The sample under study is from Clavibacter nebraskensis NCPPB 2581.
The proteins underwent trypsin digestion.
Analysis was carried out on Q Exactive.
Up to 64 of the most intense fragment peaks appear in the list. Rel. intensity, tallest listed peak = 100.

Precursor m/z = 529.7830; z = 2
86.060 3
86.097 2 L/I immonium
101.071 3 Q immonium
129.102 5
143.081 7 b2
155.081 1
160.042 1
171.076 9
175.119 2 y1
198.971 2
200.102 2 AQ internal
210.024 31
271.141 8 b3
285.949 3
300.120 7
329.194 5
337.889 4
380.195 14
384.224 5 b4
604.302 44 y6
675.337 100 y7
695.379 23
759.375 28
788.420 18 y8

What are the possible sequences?
AAQLAAESAAR (prob. 99%)

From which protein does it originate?
Small ribosomal subunit protein uS11 (rpsK, A0AAI8ZK71), residues 65 to 75.

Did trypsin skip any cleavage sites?
None present.